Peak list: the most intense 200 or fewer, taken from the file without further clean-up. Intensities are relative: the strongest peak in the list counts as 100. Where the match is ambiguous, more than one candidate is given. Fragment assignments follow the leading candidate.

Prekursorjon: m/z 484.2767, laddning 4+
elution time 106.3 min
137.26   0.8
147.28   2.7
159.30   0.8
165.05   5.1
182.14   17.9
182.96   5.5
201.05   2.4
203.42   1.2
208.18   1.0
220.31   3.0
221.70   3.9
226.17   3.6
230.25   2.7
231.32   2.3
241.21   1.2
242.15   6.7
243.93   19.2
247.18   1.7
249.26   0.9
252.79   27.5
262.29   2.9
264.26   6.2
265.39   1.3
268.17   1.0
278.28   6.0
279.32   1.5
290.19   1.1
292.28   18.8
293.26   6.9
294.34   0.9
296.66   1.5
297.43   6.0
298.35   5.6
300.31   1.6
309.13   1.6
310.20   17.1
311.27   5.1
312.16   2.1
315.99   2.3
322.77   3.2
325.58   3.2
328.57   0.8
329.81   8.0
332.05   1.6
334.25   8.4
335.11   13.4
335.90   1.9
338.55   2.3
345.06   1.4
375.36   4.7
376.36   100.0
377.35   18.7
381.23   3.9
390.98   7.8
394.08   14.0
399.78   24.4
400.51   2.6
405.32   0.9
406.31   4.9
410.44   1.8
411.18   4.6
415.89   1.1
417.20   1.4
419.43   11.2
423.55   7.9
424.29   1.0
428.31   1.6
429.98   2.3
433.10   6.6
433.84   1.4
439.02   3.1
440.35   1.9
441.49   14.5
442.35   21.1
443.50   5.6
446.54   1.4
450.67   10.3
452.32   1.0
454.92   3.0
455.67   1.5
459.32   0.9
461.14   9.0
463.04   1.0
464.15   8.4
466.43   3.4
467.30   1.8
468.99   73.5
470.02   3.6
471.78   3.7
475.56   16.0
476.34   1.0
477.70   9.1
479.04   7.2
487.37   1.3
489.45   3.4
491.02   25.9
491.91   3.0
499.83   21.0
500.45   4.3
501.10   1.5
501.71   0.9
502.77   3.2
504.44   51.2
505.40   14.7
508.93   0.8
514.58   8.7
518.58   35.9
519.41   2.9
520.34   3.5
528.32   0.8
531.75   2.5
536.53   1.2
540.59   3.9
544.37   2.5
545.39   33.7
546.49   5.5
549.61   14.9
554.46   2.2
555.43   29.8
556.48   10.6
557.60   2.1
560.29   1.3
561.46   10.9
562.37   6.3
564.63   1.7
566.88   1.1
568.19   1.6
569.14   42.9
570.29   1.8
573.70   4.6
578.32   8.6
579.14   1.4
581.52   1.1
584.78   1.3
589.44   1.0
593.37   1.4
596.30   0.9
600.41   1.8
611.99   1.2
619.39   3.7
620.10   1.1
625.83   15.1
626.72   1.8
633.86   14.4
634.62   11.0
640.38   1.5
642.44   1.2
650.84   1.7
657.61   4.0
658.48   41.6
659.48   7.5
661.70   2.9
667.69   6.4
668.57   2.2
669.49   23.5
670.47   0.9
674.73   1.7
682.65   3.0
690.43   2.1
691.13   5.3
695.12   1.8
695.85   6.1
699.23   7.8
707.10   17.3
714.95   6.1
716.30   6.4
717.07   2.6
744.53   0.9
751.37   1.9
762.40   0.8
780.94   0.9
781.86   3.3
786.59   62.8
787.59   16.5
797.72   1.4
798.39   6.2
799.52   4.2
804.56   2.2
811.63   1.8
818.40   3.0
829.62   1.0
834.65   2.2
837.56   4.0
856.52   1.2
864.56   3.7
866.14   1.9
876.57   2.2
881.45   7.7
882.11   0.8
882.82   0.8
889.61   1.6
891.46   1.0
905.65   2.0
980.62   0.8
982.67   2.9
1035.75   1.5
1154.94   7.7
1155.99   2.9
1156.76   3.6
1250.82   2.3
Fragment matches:
mz,ion
376.36,y1 +K[+229.1629]
504.44,y2 +Q
252.79,y2++
334.25,y3++ +Y
837.56,y5 +GL
419.43,y5++
468.99,y6++ +V
518.58,y7++ +V
569.14,y8++ +T
690.43,y10++ +NE
442.35,b2 +[+229.1629]-DP
555.43,b3 +L
669.49,b4 +N
399.78,b5++ +E
450.67,b6++ +T
499.83,b7++ +V
549.61,b8++ +V
786.59,y12-H2O++
441.49,b6-H2O++
491.02,b7-H2O++
707.10,b11-H2O++
377.35,y1 isotope
443.50,b2 isotope
505.40,y2 isotope
556.48,b3 isotope
670.47,b4 isotope
Assignment: [+229.1629]-DPLNETVVGLYQK[+229.1629]
Assignment confidence: strong
Runners-up: none
PTMs: a TMT 6/10/11-plex tag on the N-terminus and a TMT 6/10/11-plex tag on K13
Molecular formula: C82[13C]8H146N18[15N]2O26
Precursor error: -7.7 ppm
Explained intensity: 48%
Residues whose order the peaks leave open: D1-P2, G9-L10

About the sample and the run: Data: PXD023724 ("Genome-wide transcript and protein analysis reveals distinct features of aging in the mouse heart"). Organism of origin: Mus musculus. Conditions of this sample: strain: Diversity Outbred; material: heart; mixed in run: 10 mice of ages 6, 12 and 18 months, both sexes. Enzyme used for proteolysis: trypsin. The spectra come from Orbitrap Fusion, and fragmentation was by CID. The fragment scans are low resolution (about ±0.5 m/z).